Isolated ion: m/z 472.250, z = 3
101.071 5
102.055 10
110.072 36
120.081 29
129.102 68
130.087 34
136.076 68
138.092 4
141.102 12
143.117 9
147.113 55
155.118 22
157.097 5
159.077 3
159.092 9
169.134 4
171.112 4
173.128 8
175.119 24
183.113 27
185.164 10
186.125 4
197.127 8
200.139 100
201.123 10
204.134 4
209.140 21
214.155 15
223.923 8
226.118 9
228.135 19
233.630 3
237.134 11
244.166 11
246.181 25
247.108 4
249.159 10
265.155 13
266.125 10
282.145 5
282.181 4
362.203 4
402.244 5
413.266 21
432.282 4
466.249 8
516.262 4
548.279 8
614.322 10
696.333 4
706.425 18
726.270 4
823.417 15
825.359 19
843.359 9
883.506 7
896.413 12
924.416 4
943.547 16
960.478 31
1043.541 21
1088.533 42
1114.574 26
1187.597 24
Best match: NLVGAHEDFSVVK, probability 0.99
PTMs: none | Explained intensity: 50% | Bond coverage: 9 of 12 | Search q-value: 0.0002
What each peak is:
imm(E)	102.06
imm(H)	110.07
imm(F)	120.08
y1-H2O	129.10
y1-NH3	130.09
y1	147.11
int(VG)	157.10
y3++	173.13
a2	200.14
b2	228.14
y2	246.18
int(GAH)	266.13
y4	432.28
parent-H2O+++	466.25
y9++	516.26
y7	823.42
y8	960.48
y10	1088.53
y11	1187.60

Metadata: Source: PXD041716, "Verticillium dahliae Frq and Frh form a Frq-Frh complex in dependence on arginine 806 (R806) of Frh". The sample is from Verticillium dahliae JR2. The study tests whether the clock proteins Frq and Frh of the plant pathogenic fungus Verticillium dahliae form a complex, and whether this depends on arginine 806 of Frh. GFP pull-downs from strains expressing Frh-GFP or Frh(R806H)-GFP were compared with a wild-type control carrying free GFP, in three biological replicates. The sample: strain: JR2; material: mycelium; medium: simulated xylem medium; time: 2 days; extract: GFP pull-down eluate. Digested with trypsin. These spectra were measured on Q Exactive HF. Fragments with a clear isotope pattern were recalculated as singly charged ions.